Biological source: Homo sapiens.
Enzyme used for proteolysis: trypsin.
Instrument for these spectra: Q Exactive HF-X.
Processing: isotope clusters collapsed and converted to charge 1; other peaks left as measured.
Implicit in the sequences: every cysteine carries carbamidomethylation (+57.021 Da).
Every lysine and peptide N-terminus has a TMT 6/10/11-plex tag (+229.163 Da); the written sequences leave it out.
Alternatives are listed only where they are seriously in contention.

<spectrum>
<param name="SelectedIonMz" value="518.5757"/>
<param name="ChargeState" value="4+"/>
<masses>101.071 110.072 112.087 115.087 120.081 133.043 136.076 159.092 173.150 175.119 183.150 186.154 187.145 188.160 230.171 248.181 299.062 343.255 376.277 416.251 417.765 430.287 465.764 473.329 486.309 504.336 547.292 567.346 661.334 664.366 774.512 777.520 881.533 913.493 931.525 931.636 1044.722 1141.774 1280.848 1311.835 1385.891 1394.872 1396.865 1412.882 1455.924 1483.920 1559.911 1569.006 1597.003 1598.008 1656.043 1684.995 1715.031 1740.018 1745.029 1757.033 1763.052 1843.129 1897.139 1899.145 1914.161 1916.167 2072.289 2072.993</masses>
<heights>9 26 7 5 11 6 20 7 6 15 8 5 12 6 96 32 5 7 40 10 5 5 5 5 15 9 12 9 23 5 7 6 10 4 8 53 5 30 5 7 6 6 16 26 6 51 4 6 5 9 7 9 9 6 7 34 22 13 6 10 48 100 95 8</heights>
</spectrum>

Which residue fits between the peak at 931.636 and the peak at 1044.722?
With a residue mass of 113.084, leucine or isoleucine (L/I) matches the gap of 113.086.

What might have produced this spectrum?
#1 WMNIRPLPTKK: 99%

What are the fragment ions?
tag ion at 230.171, y4 at 931.636, y1 at 376.277, y6 at 1141.774, b3 at 661.334, b2 at 547.292, b1 at 416.251, y10 at 1656.043, W immonium at 159.092, R-NH3 immonium at 112.087, y7-NH3 at 1280.848, b5++ at 465.764, y5 at 1044.722, b5-NH3 at 913.493

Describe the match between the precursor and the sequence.
Error in ppm: -0.4 (calculated m/z 518.5759).

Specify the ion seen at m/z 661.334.
The peak at m/z 661.334 is the ion b3, which here means the first 3 residues (WMN), charge 1+.

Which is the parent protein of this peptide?
Zinc finger CCCH domain-containing protein 7A (ZC3H7A, Q8IWR0), residues 756 to 766.